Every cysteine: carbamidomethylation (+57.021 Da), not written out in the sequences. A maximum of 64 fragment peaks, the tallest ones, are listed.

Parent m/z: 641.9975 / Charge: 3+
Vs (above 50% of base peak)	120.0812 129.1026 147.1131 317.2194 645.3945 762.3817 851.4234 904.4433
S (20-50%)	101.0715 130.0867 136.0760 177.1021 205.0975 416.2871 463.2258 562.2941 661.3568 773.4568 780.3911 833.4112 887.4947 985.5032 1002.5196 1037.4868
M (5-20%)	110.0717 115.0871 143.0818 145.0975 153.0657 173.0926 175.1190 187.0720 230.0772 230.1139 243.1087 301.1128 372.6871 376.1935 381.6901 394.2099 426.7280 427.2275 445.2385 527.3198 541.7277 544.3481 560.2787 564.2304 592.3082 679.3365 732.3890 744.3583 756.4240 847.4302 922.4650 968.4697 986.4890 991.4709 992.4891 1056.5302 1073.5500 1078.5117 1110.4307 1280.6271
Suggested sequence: KSQTFSTAADNQTQVGIK (prob. 0.99)
Mods: none
Formula: C81H134N24O30
Calculated mass: 1922.9698 Da
Intensity explained: 72%
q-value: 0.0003
Protein: Heat shock 70 kDa protein, mitochondrial, putative (Tb06.4F7.750, Q585X3)
Protein positions: 442-459
Taxon: Trypanosoma brucei
Measured neutral mass: 1922.971 Da
Stretches of unproven order: K1-T4, G16-I17
Assigned peaks: 645.3945 y6 | 129.1026 y1-H2O | 147.1131 y1 | 120.0812 immonium F | 317.2194 y3 | 851.4234 b8 | 762.3817 b7-H2O | 904.4433 b9-H2O | 416.2871 y4 | 1002.5196 y9 | 1037.4868 b10 | 780.3911 b7 | 130.0867 y1-NH3 | 887.4947 y8 | 101.0715 immonium Q | 773.4568 y7 | 985.5032 y9-NH3 | 833.4112 b8-H2O | 592.3082 b5 | 544.3481 y5 | 1073.5500 y10 | 427.2275 b4-H2O | 922.4650 b9 | 756.4240 y7-NH3 | 527.3198 y5-NH3 | 187.0720 AD internal | 115.0871 AA-CO internal | 445.2385 b4 | 145.0975 TA-CO internal | 1056.5302 y10-NH3 | 143.0818 AA internal | 230.1139 QT internal | 173.0926 TA internal | 243.1087 NQ internal | 230.0772 DN internal | 301.1128 ADN internal | 381.6901 b7-H2O(2+) | 679.3365 b6

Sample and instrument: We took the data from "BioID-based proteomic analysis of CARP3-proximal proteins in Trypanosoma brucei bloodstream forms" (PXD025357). The analysed material came from Trypanosoma brucei. Conditions of this sample: material: cells; time: bloodstream form. The peptides result from digestion with trypsin. Instrument of acquisition: Q Exactive. Fragment m/z values are singly charged equivalents where a charge could be assigned, and as recorded otherwise.